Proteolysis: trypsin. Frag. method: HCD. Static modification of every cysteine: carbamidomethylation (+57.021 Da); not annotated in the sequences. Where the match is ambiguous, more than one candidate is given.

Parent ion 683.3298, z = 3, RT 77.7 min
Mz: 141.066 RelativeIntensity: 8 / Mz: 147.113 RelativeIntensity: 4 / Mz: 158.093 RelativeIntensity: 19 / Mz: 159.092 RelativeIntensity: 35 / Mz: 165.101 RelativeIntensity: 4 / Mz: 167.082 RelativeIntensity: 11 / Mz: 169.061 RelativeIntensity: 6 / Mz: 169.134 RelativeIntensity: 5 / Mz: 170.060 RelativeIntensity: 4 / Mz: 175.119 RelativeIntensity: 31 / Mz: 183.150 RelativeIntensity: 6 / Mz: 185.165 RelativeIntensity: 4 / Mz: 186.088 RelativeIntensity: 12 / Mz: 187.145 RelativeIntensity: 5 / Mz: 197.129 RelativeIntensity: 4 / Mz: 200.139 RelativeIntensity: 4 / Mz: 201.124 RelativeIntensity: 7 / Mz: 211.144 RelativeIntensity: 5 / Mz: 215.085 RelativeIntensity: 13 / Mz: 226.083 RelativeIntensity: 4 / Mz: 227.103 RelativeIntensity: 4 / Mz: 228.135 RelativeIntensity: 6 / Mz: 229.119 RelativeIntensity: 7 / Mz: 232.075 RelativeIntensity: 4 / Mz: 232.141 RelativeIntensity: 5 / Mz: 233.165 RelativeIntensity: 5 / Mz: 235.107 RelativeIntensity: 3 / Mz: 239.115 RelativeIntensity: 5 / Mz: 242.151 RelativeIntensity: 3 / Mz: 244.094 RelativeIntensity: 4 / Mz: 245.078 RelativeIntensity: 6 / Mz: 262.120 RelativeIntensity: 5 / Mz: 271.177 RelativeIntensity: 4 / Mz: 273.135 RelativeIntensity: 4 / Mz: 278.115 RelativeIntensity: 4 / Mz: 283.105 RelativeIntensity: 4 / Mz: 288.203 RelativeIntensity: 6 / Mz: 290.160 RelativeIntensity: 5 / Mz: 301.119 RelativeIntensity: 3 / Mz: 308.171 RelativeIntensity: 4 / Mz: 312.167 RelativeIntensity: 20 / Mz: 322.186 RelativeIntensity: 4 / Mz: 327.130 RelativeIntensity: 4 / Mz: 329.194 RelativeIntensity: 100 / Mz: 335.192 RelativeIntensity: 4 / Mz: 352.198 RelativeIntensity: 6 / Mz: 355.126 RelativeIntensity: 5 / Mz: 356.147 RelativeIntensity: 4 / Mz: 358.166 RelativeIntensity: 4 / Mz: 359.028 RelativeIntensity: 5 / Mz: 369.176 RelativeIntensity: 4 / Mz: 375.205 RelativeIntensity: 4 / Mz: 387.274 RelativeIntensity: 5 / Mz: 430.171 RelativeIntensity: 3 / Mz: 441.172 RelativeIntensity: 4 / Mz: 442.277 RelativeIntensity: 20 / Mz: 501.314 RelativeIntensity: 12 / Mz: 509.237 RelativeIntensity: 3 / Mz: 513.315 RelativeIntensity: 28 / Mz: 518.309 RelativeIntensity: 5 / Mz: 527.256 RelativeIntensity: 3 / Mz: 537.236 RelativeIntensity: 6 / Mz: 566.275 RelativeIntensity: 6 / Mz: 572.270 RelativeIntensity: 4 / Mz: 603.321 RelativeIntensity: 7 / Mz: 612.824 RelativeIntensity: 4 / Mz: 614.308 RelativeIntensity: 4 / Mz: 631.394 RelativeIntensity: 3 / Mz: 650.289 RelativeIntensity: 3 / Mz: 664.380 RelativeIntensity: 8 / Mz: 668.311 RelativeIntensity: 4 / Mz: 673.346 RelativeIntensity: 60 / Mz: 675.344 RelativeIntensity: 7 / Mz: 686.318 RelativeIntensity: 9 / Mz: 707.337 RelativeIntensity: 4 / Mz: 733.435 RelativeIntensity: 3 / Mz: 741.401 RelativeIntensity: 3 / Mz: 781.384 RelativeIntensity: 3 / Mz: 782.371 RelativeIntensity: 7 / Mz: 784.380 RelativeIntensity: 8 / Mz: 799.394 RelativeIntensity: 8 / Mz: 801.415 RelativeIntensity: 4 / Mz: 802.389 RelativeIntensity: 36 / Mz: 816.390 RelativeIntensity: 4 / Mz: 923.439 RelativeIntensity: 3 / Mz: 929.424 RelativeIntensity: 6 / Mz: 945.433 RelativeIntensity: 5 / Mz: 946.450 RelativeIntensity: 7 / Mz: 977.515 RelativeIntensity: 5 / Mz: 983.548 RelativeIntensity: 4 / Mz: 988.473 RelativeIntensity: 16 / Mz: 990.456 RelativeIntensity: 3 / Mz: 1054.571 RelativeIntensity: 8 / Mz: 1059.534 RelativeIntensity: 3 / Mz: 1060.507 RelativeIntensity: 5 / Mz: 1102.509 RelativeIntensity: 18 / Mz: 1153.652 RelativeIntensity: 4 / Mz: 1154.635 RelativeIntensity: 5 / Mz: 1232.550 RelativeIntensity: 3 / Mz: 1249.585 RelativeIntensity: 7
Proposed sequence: NADGTLNLFNWECAIPGR
Certainty: 0.99
Modifications: only the fixed ones | Formula: C89H134N26O28S | Precursor error: +4.6 ppm | Bond coverage: 14 of 17 | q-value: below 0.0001 | Measured neutral mass: 2046.968 Da | Order taken from the database: N1-A2, G4-L6
What each peak is: y3 329.194; y6 673.346; y7 802.389; immonium W 159.092; y1 175.119; y5 513.315; y4 442.277; y3-NH3 312.167; a2 158.093; y9 1102.509; y8 988.473; b2 186.088; b7 686.318; y7-H2O 784.380; b8 799.394; b8-NH3 782.371; y10 1249.585; int(LN) 228.135; b2-NH3 169.061; int(IP-CO) 183.150; b9-NH3 929.424; y2 232.141; b10 1060.507; int(IP) 211.144; int(FN) 262.120; b5-H2O 441.172; int(LN-CO) 200.139; int(CA) 232.075; b7-H2O 668.311; b3-H2O 283.105; b6 572.270; y3²⁺ 165.101; int(ADG) 244.094; int(NLF) 375.205; y10-NH3 1232.550; b3 301.119; b8-H2O 781.384; int(NWE) 430.171; y16-NH3²⁺ 923.439